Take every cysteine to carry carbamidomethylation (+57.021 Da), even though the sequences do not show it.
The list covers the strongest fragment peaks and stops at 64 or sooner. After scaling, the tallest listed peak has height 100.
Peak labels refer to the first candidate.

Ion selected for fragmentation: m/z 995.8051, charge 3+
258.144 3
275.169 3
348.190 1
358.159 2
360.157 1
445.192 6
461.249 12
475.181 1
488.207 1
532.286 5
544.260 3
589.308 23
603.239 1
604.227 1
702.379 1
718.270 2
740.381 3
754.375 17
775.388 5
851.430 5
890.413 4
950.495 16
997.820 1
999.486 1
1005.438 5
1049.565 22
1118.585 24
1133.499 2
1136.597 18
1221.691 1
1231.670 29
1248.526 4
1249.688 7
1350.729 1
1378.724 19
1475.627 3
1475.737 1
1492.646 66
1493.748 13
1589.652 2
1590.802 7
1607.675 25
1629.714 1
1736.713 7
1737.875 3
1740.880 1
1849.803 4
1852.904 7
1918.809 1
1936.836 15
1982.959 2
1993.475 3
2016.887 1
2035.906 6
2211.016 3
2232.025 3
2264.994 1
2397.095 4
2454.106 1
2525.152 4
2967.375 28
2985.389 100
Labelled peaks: 2985.389 = prec; 1492.646 = y(12); 1231.670 = b(11)-H2O; 1607.675 = y(13); 1118.585 = b(10)-H2O; 589.308 = y(5); 1049.565 = b(9); 1378.724 = b(12); 1136.597 = b(10); 754.375 = b(6); 950.495 = b(8); 1936.836 = y(16); 1493.748 = b(13); 461.249 = y(3); 1736.713 = y(14); 1249.688 = b(11); 1590.802 = b(14); 1852.904 = b(16); 445.192 = int. SIED; 2035.906 = y(17); 775.388 = y(6); 532.286 = y(4); 1005.438 = y(8); 851.430 = b(7); 1849.803 = y(15); 2397.095 = b(20); 2525.152 = b(22); 1248.526 = y(10); 890.413 = y(7); 2211.016 = b(19); 1737.875 = b(15); 258.144 = y(2)-NH3; 2232.025 = y(19); 275.169 = y(2); 1475.627 = y(12)-NH3; 1589.652 = y(13)-H2O; 718.270 = int. PFDQDD; 358.159 = int. IED; 1133.499 = y(9); 603.239 = int. PFDQD; 348.190 = b(3); 1918.809 = y(16)-H2O; 1475.737 = b(13)-H2O; 1350.729 = a(12); 2454.106 = b(21); 360.157 = int. DPF; 475.181 = int. DPFD; 1221.691 = a(11)
Proposed peptides:
#1 SFIKDYPVVSIEDPFDQDDWGAWQK - 0.99
Chemical formula: C139H193N31O43
Bond coverage: 19 of 24
Precursor neutral mass: 2984.393 Da
Residues whose order the peaks leave open: S1-I3, K4-Y6, Q24-K25

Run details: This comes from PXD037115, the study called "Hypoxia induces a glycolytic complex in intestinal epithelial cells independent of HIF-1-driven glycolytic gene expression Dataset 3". The origin of the sample is Homo sapiens. Experimental condition: strain: Caco-2; material: cells. For digestion, trypsin was used. The data come from Q Exactive. Fragments with a clear isotope pattern were recalculated as singly charged ions.